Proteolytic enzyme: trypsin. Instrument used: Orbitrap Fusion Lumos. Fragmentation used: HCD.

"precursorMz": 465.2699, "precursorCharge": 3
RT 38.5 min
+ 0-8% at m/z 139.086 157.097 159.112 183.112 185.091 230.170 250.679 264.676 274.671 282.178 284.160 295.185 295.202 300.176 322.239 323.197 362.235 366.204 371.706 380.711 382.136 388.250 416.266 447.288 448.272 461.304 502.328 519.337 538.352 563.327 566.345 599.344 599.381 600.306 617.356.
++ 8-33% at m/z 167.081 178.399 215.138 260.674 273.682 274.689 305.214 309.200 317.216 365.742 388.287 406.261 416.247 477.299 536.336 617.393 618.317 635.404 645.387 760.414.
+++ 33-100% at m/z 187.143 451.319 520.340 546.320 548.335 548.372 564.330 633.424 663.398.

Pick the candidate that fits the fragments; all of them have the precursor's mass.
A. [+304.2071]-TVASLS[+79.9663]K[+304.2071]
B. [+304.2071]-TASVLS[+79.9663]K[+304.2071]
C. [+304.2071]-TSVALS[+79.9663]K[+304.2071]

Candidate B: [+304.2071]-TASVLS[+79.9663]K[+304.2071]. Count of matched b and y ions: 5 for A, 7 for B and 5 for C.

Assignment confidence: almost certain
Fragment assignments: y2-H3PO4(2+) = 260.674, intact tag = 305.214, y3-H3PO4(2+) = 317.216, y3(2+) = 366.204, b1 = 406.261, y1 = 451.319, b2 = 477.299, y2-H3PO4 = 520.340, a3 = 536.336, b3-H2O = 546.320, b3 = 564.330, y2-H2O = 600.306, y2 = 618.317, y3-H3PO4 = 633.424, a4 = 635.404, b4-H2O = 645.387, b4 = 663.398